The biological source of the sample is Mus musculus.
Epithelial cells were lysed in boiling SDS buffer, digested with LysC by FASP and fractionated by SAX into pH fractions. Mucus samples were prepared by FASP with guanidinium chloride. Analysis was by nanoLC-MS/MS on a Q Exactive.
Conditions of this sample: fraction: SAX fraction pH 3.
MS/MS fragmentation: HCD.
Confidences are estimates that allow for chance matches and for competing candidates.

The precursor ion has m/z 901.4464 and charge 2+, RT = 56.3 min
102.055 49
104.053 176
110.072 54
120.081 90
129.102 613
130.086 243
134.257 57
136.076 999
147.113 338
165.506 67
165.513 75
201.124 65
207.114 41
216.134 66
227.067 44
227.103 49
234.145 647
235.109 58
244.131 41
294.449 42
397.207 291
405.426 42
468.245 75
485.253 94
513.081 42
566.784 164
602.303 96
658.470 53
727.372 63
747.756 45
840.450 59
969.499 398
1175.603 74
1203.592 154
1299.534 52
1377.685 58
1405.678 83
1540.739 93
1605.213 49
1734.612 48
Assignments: 147.113 y1, 234.145 y2, 397.207 y3, 468.245 y4, 727.372 b7, 840.450 b8, 969.499 b9, 485.253 b9++, 566.784 b10++, 1203.592 b11, 602.303 b11++, 1405.678 b13, 129.102 y1-H2O, 130.086 y1-NH3, 216.134 y2-H2O, 1175.603 a11, 1377.685 a13, 207.114 YA-CO internal, 235.109 YA internal, 102.055 Imm-E, 104.053 Imm-M, 136.076 Imm-Y
Best candidate: AELRGAEIEYAMAYSK - 99%
Calculated monoisotopic mass: 1800.8716 Da; Precursor mass error: +3.7 ppm; Backbone bonds with an ion: 9 of 15; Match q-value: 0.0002; Source protein: Myeloid-derived growth factor (Mydgf, Q9CPT4); Location: 103-118; Organism: Mus musculus; Order not fixed by the main ion series: A1-E7